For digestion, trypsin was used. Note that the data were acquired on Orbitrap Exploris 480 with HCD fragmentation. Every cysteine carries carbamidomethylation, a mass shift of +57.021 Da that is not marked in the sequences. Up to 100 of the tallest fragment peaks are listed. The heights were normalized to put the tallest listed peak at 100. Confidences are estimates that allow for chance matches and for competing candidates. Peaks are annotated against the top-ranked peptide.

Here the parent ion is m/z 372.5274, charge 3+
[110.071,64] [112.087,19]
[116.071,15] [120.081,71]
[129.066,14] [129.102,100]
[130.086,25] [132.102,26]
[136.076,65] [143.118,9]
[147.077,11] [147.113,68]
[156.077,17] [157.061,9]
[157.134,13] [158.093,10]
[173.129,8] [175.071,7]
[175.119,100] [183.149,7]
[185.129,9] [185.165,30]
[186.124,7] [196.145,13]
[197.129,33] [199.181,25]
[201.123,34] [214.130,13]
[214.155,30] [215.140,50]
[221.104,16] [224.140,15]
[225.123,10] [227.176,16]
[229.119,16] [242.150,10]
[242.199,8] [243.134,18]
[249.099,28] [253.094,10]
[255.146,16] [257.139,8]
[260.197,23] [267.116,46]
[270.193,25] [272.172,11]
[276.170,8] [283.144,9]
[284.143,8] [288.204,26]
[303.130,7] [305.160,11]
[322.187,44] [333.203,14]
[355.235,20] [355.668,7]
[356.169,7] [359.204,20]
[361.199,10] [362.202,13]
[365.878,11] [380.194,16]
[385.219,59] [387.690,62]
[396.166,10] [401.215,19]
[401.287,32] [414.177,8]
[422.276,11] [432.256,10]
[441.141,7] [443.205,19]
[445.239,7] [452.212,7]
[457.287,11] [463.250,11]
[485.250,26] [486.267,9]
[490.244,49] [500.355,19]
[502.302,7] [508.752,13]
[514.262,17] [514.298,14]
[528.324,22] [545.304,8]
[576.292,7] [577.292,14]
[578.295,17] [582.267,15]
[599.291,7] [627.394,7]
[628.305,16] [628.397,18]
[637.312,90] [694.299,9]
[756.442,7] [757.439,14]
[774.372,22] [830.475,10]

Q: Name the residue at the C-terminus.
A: It is arginine (R).

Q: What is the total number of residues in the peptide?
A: The peptide is 9 residues long.

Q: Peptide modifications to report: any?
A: Nope.

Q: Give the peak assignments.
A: 175.119 (y1), 272.172 (y2), 359.204 (y3), 490.244 (y4), 637.312 (y5), 774.372 (y6), 387.690 (y6^2), 452.212 (y7^2), 508.752 (y8^2), 158.093 (y1-17), 255.146 (y2-17), 443.205 (y7-18^2), 185.165 (a2), 380.194 (IEH internal), 396.166 (EHF-18 internal), 414.177 (EHF internal), 110.071 (Imm-H), 112.087 (Imm-R-17), 120.081 (Imm-F)

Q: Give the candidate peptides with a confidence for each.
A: VIEHFMSPR (99%)

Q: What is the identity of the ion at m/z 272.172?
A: The annotation at m/z 272.172 is y2, which stands for the last 2 residues (PR), charge 1+.

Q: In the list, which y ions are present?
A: y1, y2, y3, y4, y5, y6, y7 and y8.

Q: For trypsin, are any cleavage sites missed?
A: Missed sites: 0.

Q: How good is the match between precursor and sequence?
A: Calculation gives m/z 372.5271, hence an error of +0.9 ppm.